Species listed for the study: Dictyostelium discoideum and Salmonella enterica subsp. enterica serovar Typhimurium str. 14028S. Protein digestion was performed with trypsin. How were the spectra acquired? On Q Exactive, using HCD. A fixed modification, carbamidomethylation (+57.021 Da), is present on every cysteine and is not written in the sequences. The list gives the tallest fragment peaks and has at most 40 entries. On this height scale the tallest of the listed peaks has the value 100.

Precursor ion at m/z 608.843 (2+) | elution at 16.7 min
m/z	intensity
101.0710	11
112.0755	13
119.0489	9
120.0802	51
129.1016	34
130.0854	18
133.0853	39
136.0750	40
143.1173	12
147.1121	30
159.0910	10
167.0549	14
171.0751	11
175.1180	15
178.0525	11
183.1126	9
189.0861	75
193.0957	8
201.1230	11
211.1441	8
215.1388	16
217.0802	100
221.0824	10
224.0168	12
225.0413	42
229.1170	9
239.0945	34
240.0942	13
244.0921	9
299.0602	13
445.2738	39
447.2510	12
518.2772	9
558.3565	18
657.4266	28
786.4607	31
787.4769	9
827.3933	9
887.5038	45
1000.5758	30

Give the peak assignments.
mz,ion
217.0802,b(2)
189.0861,a(2)
887.5038,y(8)
445.2738,y(4)
129.1016,y(1)-18
786.4607,y(7)
1000.5758,y(9)
147.1121,y(1)
657.4266,y(6)
130.0854,y(1)-17
558.3565,y(5)
215.1388,IT internal
101.0710,imm(Q)
201.1230,EV-28 internal
229.1170,EV internal

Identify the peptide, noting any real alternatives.
SEITEVLGQIK (very strong, 99%)